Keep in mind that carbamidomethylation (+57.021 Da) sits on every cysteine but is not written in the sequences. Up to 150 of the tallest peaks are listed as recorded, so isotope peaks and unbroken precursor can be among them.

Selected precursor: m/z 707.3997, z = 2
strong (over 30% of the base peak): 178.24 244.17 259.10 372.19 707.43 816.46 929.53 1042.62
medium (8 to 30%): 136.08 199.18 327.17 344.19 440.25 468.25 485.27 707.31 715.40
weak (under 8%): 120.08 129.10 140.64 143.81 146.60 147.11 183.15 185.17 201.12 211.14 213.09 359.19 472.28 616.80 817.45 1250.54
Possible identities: {"SGNLILTSGVIDPK": "99%"}
Modified residues: none
Molecular formula: C62H108N16O21
Calculated mass: 1412.7875 Da
Precursor mass error: -1.9 ppm
Cleavages seen: 8 of 13
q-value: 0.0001
Protein match: Protein 4.1 homolog isoform X1 (LOC113494423, A0A7E5VJS5)
Peak assignments:
147.11 y1+ +K
244.17 y2+ +P
359.19 y3+ +D
472.28 y4+ +I
715.40 y7+ +SGV
929.53 y9+ +LT
1042.62 y10+ +I
259.10 b3+ +SGN
372.19 b4+ +L
485.27 b5+ +I
129.10 y1-H2O+
468.25 b5-NH3+
344.19 a4+
213.09 int DP

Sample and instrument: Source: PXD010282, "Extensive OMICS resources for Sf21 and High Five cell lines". Species in the dataset: Spodoptera frugiperda and Trichoplusia ni. The sample: strain: High Five; material: cells; extract: tryptic peptides, high pH reversed-phase prefractionated; method: MaxQuant Andromeda peak list, HCD FTMS. The digest was prepared with trypsin. Processing: isotope clusters collapsed and converted to charge 1; other peaks left as measured.